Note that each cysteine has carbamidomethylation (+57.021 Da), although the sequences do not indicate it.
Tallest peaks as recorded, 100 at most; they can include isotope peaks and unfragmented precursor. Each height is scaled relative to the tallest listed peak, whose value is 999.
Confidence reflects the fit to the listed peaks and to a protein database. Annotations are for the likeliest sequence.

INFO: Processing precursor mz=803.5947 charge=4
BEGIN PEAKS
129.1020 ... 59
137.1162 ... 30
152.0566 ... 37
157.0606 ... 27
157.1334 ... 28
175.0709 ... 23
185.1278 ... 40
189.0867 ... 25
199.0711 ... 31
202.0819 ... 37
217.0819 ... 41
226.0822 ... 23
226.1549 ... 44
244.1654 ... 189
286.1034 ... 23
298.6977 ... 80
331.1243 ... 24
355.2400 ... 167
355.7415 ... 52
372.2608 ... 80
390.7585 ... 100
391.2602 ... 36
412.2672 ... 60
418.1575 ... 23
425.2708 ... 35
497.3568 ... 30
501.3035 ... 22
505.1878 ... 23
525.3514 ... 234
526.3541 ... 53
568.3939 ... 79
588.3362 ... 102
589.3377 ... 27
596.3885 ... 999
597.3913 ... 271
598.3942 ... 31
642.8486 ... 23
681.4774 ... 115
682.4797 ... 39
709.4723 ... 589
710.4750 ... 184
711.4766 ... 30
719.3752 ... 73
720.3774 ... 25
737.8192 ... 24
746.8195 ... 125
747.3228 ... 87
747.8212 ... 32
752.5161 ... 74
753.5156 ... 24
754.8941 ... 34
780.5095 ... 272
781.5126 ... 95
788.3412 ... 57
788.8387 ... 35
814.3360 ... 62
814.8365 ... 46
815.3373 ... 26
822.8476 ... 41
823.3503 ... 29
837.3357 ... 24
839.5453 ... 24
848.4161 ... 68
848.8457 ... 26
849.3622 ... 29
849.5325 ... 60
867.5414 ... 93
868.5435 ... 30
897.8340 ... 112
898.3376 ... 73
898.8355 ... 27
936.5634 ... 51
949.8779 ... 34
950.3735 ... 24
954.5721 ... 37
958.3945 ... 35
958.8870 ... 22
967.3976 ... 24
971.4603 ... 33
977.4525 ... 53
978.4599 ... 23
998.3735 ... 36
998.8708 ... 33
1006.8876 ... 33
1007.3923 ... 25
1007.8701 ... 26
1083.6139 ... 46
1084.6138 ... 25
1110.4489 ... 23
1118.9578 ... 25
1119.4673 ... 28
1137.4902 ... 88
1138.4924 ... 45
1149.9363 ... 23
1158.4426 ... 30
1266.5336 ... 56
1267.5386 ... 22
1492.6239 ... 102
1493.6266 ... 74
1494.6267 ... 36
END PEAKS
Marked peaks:
y2 +PK 244.1654
y3 +K 372.2608
y4 +E 501.3035
y5 +S 588.3362
y6 +M 719.3752
y7 +E 848.4161
y8 +E 977.4525
y9 +C 1137.4902
y10 +E 1266.5336
y12 +PE 1492.6239
y12 2+ 746.8195
b4 412.2672
b5 +L 525.3514
b6 +A 596.3885
b6 2+ 298.6977
b7 +L 709.4723
b7 2+ 355.2400
b8 +A 780.5095
b8 2+ 390.7585
b9 +S 867.5414
b10 +S 954.5721
b11 +E 1083.6139
b13 2+ +NS 642.8486
y1-H2O 129.1020
y2-H2O 226.1549
y12-H2O 2+ 737.8192
y13-H3PO4 2+ 788.3412
b9-H2O 849.5325
b9-H2O 2+ 425.2708
b10-H2O 936.5634
a5 497.3568
a6 568.3939
a7 681.4774
a8 752.5161
a9 839.5453
int(SS-H2O) 157.0606
int(LA-CO) 157.1334
int(SS) 175.0709
int(LA) 185.1278
int(SE-CO) 189.0867
int(SE-H2O) 199.0711
int(NS) 202.0819
int(SE) 217.0819
int(SEN) 331.1243
int(SSEN) 418.1575
b7 2+ iso1 355.7415
b8 2+ iso1 391.2602
b5 iso1 526.3541
y5 iso1 589.3377
b6 iso1 597.3913
b6 iso2 598.3942
a7 iso1 682.4797
b7 iso1 710.4750
b7 iso2 711.4766
y6 iso1 720.3774
y12 2+ iso1 747.3228
y12 2+ iso2 747.8212
a8 iso1 753.5156
b8 iso1 781.5126
y13-H3PO4 2+ iso1 788.8387
b9 iso1 868.5435
y8 iso1 978.4599
b11 iso1 1084.6138
y9 iso1 1138.4924
y10 iso1 1267.5386
y12 iso1 1493.6266
y12 iso2 1494.6267
Best match: RLAALALASSENSSS(ph)T(ph)PEECEEMSEKPK [75%]; alternatively RLAALALASSENSS(ph)ST(ph)PEECEEMSEKPK [15%]
Protein match: Nucleolar protein 56 (NOP56, O00567)
Location: 453-480
Taxon: Homo sapiens

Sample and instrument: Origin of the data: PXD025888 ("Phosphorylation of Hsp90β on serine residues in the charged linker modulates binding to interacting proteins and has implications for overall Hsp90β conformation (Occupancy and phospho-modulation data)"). Material from Homo sapiens was analysed. These spectra were measured on Orbitrap Fusion.